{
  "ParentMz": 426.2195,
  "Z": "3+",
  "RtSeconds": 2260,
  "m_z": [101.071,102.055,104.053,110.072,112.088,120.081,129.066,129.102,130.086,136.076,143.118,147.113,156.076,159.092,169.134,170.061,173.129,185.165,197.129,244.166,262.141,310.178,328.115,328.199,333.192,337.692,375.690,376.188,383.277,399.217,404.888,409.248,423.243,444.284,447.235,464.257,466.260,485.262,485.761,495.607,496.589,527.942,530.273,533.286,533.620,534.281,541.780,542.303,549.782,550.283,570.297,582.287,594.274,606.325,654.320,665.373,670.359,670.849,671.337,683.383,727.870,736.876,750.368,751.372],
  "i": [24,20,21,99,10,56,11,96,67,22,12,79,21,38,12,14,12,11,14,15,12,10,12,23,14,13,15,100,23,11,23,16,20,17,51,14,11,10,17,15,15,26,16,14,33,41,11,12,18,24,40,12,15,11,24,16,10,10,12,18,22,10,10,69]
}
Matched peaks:
147.113 y1 +K
333.192 y2 +W
447.235 y4 +GG
594.274 y5 +M(ox)
582.287 y10^2+
570.297 b5
683.383 b6 +L
129.102 y1-H2O
130.086 y1-NH3
530.273 y5-CH4SO
550.283 y10-CH4SO^2+
665.373 b6-H2O
542.303 a5
404.888 p-CH4SO^3+
102.055 imm. E
104.053 imm. M
112.088 imm. R-NH3
159.092 imm. W
Rank 1: LERGNLM(ox)GGWK
Conf.: 98%
Modifications: oxidation on M7
Elemental formula: C55H89N17O16S
Theoretical neutral mass: 1275.6394 Da
Error: -2.1 ppm
Intensity explained: 37%
Bonds covered: 6 of 10
Measured neutral mass: 1275.637 Da

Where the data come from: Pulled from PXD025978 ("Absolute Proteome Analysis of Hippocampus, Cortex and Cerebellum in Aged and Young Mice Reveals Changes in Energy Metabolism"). The sample was prepared from Mus musculus. Conditions of this sample: strain: C57BL/10J; extract: SDS lysate, MED FASP LysC and trypsin digest. Proteins were subjected to digestion with trypsin. MS instrument: Q Exactive HF | fragmentation: HCD.